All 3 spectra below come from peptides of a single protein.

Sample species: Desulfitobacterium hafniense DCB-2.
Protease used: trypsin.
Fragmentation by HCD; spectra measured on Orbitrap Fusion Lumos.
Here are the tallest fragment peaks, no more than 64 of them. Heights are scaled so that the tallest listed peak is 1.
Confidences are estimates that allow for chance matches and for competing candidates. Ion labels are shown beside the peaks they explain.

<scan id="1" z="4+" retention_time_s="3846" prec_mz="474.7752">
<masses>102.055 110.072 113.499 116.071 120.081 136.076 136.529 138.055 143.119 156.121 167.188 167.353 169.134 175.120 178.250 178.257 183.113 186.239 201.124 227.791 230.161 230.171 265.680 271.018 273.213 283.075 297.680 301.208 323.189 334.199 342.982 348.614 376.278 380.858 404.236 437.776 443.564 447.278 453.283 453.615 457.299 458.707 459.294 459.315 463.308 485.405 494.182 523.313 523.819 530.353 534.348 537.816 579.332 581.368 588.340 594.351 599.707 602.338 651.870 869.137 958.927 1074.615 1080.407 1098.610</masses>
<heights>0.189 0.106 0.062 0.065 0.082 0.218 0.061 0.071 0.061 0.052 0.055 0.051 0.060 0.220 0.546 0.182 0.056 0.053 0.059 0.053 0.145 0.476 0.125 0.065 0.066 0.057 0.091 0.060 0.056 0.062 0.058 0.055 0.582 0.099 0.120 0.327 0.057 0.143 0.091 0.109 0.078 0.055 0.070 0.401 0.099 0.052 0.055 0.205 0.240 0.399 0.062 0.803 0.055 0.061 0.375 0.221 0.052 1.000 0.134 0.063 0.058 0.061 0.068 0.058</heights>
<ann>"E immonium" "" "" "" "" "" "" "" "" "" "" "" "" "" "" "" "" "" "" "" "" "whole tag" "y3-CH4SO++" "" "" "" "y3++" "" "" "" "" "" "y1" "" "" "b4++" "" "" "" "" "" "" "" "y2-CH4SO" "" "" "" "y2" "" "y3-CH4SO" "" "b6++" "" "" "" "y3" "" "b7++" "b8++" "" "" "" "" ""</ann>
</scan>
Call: [+229.1629]-SK[+229.1629]AEAEEVAM[+15.9949]K[+229.1629]
Chance of being right: 0.98

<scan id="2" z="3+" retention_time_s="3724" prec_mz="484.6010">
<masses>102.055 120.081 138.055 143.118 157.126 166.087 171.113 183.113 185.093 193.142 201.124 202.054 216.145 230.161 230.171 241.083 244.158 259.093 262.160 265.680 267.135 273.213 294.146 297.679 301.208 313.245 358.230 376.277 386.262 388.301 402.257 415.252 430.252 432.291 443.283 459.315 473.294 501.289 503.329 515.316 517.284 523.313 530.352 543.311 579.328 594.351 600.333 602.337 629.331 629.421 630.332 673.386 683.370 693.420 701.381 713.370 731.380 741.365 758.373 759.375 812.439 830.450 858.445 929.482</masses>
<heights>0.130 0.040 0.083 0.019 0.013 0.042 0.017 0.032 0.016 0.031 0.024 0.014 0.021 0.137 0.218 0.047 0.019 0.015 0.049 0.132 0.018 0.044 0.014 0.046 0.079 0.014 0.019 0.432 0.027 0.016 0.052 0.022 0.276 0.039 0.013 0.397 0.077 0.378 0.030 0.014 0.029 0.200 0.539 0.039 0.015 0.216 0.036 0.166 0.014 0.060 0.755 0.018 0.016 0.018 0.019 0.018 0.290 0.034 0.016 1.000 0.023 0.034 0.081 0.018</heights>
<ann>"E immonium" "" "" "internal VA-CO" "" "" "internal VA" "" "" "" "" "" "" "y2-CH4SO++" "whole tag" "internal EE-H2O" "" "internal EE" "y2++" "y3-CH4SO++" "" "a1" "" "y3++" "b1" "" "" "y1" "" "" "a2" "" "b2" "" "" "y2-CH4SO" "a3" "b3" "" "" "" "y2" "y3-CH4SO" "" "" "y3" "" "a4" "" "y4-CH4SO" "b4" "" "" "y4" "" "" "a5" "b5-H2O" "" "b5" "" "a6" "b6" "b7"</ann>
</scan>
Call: [+229.1629]-AEAEEVAM[+15.9949]K[+229.1629]
Chance of being right: 0.99

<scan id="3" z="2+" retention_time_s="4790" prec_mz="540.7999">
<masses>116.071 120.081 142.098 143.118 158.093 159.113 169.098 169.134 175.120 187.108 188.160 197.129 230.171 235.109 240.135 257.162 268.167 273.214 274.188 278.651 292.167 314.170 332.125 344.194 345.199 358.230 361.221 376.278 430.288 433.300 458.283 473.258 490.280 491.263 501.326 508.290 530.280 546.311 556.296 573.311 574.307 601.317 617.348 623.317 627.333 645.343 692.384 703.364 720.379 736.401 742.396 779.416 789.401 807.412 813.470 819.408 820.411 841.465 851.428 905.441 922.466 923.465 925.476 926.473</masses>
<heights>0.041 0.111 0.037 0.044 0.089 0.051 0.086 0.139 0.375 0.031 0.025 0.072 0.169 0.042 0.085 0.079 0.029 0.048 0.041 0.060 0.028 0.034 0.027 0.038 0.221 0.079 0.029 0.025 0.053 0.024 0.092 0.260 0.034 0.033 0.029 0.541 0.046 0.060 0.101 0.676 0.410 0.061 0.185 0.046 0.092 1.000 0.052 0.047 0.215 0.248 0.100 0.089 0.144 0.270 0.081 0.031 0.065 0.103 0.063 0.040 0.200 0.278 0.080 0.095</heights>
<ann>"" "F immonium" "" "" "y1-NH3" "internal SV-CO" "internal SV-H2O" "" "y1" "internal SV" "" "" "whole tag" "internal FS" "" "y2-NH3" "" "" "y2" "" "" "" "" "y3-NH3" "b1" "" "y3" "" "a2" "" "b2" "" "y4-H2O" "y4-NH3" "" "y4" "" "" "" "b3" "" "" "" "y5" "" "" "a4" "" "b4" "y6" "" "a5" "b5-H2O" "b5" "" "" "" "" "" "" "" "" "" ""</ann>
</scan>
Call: [+229.1629]-DIDFSVR
Chance of being right: 0.99

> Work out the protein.
ABC transporter related (Dhaf_2298, B8FT95).

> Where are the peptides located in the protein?
DIDFSVR (22-28), SKAEAEEVAMK (112-122), AEAEEVAMK (114-122).

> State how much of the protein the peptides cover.
Out of 247 residues, 18; that is 7%.